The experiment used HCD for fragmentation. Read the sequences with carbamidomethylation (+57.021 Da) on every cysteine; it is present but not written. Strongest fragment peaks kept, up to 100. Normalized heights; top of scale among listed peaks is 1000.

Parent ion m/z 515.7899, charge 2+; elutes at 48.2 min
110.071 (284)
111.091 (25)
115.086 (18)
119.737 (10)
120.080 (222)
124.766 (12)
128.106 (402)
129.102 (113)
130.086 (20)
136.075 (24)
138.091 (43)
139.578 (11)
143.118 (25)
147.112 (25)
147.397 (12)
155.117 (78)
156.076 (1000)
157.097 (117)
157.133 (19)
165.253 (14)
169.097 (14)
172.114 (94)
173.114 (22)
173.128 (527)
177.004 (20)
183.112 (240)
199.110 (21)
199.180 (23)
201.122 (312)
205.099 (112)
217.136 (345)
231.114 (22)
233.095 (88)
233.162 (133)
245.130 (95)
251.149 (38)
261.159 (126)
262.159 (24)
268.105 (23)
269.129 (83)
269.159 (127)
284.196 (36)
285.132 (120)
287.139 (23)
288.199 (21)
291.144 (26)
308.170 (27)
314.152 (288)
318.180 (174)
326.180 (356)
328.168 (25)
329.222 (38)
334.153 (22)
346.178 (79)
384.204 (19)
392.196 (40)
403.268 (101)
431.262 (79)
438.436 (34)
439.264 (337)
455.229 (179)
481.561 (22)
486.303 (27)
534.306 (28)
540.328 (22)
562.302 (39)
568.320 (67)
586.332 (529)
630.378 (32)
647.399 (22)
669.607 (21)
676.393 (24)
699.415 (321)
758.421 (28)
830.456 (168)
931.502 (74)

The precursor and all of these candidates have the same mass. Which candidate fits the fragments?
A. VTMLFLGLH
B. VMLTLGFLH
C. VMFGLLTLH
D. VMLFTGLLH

Option A, VTMLFLGLH. For the b and y ions, the match counts are 9 for A, 5 for B, 4 for C and 5 for D.

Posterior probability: 0.99
Assigned peaks: {"156.076": "y1 +H", "269.159": "y2 +L", "326.180": "y3 +G", "439.264": "y4 +L", "586.332": "y5 +F", "699.415": "y6 +L", "830.456": "y7 +M", "931.502": "y8 +T", "201.122": "b2 +VT", "251.149": "y2-18", "308.170": "y3-18", "183.112": "b2-18", "314.152": "b3-18", "173.128": "a2", "205.099": "internal-TM-28", "217.136": "internal-ML-28", "233.095": "internal-TM", "233.162": "internal-LF-28", "245.130": "internal-ML", "261.159": "internal-LF", "284.196": "internal-LGL", "318.180": "internal-FLG", "328.168": "internal-TML-18", "346.178": "internal-TML", "392.196": "internal-MLF", "431.262": "internal-LFLG", "110.071": "immonium H", "120.080": "immonium F"}